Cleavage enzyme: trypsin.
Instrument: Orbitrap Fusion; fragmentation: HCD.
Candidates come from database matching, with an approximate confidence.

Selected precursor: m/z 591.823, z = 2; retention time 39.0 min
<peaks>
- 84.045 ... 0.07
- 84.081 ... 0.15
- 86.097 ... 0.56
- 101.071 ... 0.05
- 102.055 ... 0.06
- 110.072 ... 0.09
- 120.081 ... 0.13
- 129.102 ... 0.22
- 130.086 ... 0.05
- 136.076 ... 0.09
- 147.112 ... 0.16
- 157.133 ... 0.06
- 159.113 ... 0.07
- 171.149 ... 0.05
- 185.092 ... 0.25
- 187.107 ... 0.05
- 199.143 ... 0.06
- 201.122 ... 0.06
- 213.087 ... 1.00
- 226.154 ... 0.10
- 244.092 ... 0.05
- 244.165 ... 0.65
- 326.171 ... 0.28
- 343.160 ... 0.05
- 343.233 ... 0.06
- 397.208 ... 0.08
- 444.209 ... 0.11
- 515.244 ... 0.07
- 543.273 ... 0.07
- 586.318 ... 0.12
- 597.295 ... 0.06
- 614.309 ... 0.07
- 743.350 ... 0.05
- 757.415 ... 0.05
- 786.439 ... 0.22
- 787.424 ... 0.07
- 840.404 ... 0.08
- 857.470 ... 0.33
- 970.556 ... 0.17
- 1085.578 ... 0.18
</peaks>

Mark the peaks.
{"84.045": "imm E-H2O", "84.081": "imm K-NH3", "86.097": "imm L/I", "102.055": "imm E", "129.102": "y1-H2O", "130.086": "y1-NH3", "147.112": "y1", "185.092": "a2", "201.122": "int SL", "213.087": "b2", "226.154": "y2-H2O", "244.092": "int NE", "244.165": "y2", "326.171": "b3", "343.160": "int NEV", "343.233": "y3", "397.208": "b4", "444.209": "int SLNE", "586.318": "y5", "786.439": "y7", "840.404": "b8", "857.470": "y8", "970.556": "y9", "1085.578": "y10"}

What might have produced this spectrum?
PDIASLNEVPK
Estimated probability: 99%
Other possibilities: none in contention

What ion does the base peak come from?
That peak, m/z 213.087, is b2: the first 2 residues (PD), charge 1+.

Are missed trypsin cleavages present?
Count: 0.

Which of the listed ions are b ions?
b2, b3, b4 and b8.

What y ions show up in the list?
y1, y2, y3, y5, y7, y8, y9 and y10.